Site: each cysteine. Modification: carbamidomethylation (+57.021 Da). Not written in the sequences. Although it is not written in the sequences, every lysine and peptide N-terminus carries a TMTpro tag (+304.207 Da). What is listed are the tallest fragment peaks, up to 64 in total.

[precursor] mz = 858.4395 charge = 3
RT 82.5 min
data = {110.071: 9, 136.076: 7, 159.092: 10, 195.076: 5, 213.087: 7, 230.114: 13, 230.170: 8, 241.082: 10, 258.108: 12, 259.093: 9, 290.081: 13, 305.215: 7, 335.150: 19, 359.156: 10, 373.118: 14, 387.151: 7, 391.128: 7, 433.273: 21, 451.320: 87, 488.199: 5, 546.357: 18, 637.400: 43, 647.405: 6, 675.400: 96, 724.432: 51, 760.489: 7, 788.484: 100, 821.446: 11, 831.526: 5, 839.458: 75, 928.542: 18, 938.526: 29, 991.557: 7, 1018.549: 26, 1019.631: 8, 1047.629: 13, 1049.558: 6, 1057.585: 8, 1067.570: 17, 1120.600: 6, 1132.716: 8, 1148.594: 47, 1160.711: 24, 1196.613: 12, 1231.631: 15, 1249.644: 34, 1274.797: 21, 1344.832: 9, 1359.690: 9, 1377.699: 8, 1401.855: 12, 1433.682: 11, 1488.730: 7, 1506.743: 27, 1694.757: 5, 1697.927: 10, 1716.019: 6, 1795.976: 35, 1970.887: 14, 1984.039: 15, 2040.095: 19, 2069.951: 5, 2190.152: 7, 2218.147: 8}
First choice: QLELACETQEEVDSWK (near certain, 99%)
Mods: only the fixed ones; Formula: C99[13C]14H179N23[15N]4O38S; Calculated mass: 2572.2976 Da; Error: -0.4 ppm; Bonds covered: 13 of 15; Measured neutral mass: 2572.297 Da
Assignments: 159.092 is W immonium; 230.114 is internal TQ; 241.082 is internal EE-H2O; 258.108 is internal QE; 259.093 is internal EE; 290.081 is internal CE; 305.215 is intact tag; 359.156 is internal ETQ; 373.118 is internal CET-H2O; 387.151 is internal QEE; 391.128 is internal CET; 433.273 is b1; 451.320 is y1; 488.199 is internal ETQE; 546.357 is b2; 637.400 is y2; 647.405 is a3; 675.400 is b3; 724.432 is y3; 760.489 is a4; 788.484 is b4; 821.446 is y4-H2O; 839.458 is y4; 938.526 is y5; 1049.558 is y6-H2O; 1067.570 is y6; 1120.600 is a7; 1148.594 is b7; 1196.613 is y7; 1231.631 is b8-H2O; 1249.644 is b8; 1359.690 is b9-H2O; 1377.699 is b9; 1488.730 is b10-H2O; 1506.743 is b10

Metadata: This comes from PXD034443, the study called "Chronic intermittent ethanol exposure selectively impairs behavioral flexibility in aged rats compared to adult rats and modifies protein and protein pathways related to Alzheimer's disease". This sample is of Rattus norvegicus origin. Sample conditions: material: hippocampus; time: young adult (8 weeks old at start); tmt mix: ethanol gavage and water gavage rats; fraction: 16. The protein sample was treated with trypsin for digestion. The mass spectrometer was Q Exactive HF.